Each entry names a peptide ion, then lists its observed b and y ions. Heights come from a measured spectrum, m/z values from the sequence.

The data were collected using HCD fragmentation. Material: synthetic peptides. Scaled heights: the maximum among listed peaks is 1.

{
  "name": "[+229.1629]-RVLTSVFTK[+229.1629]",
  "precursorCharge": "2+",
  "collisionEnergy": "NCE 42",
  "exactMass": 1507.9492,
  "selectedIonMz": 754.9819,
  "peaks": [[376.276, 1.000, "y1"], [386.271, 0.930, "b1"], [393.755, 0.050, "b5^2"], [477.323, 0.540, "y2"], [485.340, 0.110, "b2"], [598.424, 0.100, "b3"], [624.392, 0.570, "y3"], [699.471, 0.050, "b4"], [723.460, 0.180, "y4"], [786.503, 0.120, "b5"], [810.492, 0.210, "y5"], [885.572, 0.080, "b6"], [911.540, 0.200, "y6"], [1024.624, 0.180, "y7"], [1032.640, 0.050, "b7"], [1123.692, 0.210, "y8"], [1133.688, 0.130, "b8"]]
}

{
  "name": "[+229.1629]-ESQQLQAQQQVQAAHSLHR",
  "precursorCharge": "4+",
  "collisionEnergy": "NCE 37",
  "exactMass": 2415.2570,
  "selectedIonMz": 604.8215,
  "peaks": [[175.119, 0.170, "y1"], [312.178, 0.110, "y2"], [325.180, 0.040, "y5^2"], [359.213, 0.140, "b1"], [396.217, 0.030, "y7^2"], [425.262, 0.070, "y3"], [446.245, 0.200, "b2"], [460.246, 0.050, "y8^2"], [509.781, 0.080, "y9^2"], [512.294, 0.170, "y4"], [573.810, 0.070, "y10^2"], [574.303, 0.550, "b3"], [637.839, 0.060, "y11^2"], [649.353, 0.210, "y5"], [701.869, 0.040, "y12^2"], [702.362, 1.000, "b4"], [720.390, 0.190, "y6"], [737.387, 0.220, "y13^2"], [791.427, 0.200, "y7"], [801.416, 0.090, "y14^2"], [815.446, 0.220, "b5"], [857.958, 0.030, "y15^2"], [919.486, 0.290, "y8"], [943.505, 0.060, "b6"], [1018.554, 0.150, "y9"], [1146.613, 0.090, "y10"], [1274.671, 0.020, "y11"]]
}

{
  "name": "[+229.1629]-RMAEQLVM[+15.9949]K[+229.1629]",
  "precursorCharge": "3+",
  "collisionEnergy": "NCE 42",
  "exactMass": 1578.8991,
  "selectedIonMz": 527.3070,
  "peaks": [[193.639, 0.070, "b1^2"], [259.160, 0.023, "b2^2"], [294.678, 0.047, "b3^2"], [311.693, 0.023, "y3^2"], [359.199, 0.488, "b4^2"], [376.276, 0.430, "y1"], [386.271, 0.058, "b1"], [423.229, 1.000, "b5^2"], [479.771, 0.442, "b6^2"], [517.312, 0.012, "b2"], [523.311, 0.163, "y2"], [529.305, 0.174, "b7^2"], [588.349, 0.023, "b3"], [622.380, 0.058, "y3"], [717.392, 0.198, "b4"], [845.450, 0.221, "b5"], [958.534, 0.105, "b6"], [1057.603, 0.035, "b7"]]
}

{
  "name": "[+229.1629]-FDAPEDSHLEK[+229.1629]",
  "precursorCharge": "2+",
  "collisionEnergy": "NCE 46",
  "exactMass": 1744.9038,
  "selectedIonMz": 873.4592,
  "peaks": [[376.276, 0.230, "y1"], [377.239, 0.190, "b1"], [492.266, 1.000, "b2"], [505.318, 0.160, "y2"], [563.303, 0.180, "b3"], [618.402, 0.110, "y3"], [660.355, 0.020, "b4"], [755.461, 0.030, "y4"], [789.398, 0.030, "b5"], [842.493, 0.030, "y5"], [904.425, 0.170, "b6"], [991.457, 0.050, "b7"], [1128.516, 0.010, "b8"], [1254.653, 0.010, "y9"]]
}

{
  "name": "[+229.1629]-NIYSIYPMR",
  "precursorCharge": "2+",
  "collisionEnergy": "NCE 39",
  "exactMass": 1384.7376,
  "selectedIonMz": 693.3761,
  "peaks": [[175.119, 0.970, "y1"], [306.159, 0.030, "y2"], [344.213, 1.000, "b1"], [403.212, 0.390, "y3"], [457.297, 0.520, "b2"], [566.276, 0.170, "y4"], [620.361, 0.380, "b3"], [707.393, 0.980, "b4"], [766.392, 0.210, "y6"], [820.477, 0.540, "b5"], [929.455, 0.350, "y7"], [983.540, 0.290, "b6"], [1042.539, 0.210, "y8"], [1211.633, 0.110, "b8"]]
}

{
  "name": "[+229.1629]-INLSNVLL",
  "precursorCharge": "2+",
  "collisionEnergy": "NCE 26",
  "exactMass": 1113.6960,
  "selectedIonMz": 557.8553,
  "peaks": [[132.102, 0.030, "y1"], [245.186, 0.320, "y2"], [343.254, 0.010, "b1"], [457.297, 0.040, "b2"], [570.381, 0.080, "b3"], [657.413, 0.060, "b4"], [658.413, 0.010, "y6"], [771.456, 0.940, "b5"], [772.456, 0.250, "y7"], [870.525, 1.000, "b6"], [983.609, 0.070, "b7"]]
}